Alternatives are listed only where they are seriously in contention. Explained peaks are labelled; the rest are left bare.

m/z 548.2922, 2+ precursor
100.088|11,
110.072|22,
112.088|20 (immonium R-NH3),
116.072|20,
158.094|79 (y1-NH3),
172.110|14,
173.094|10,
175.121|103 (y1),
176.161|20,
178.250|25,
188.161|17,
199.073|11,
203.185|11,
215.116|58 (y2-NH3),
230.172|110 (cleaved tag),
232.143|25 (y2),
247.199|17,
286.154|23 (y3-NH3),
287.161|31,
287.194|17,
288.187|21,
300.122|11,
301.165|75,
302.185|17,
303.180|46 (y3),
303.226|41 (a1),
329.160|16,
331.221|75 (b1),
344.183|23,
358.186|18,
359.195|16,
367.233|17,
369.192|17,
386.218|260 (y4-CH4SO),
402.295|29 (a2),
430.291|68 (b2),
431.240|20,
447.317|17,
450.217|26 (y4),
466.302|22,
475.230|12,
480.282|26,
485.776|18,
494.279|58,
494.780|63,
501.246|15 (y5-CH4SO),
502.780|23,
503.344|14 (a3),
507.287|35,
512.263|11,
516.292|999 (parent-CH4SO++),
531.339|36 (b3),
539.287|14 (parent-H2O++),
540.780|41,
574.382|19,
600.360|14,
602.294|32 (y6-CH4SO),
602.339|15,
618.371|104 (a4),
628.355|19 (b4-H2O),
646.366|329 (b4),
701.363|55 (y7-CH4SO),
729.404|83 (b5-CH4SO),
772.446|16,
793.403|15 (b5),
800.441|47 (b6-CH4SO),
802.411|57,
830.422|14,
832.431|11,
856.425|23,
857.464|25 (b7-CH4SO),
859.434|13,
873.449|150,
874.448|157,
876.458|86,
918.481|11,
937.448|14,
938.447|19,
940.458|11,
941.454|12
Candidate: [TMT6plex]-TVTDM[Oxidation]AGR (confidence 0.99)
PTMs: a TMT 6/10/11-plex tag on the N-terminus and oxidation on M5 | Chemical formula: C41[13C]4H79N12[15N]O16S | Monoisotopic mass: 1094.5593 Da | Error: +9.6 ppm | Share of listed intensity explained: 66% | Bonds covered: 7 of 7 | From protein: Periplasmic binding protein (Dhaf_1544, B8FP69) | Location: 46-53 | Organism: Desulfitobacterium hafniense | Observed mass: 1094.570 Da

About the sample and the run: Derived from Desulfitobacterium hafniense DCB-2. The sample: strain: DCB-2; material: cells; extract: OFF-Gel peptide fraction; fraction: 07. Digestion was done with trypsin. Measured on Orbitrap Fusion Lumos (HCD).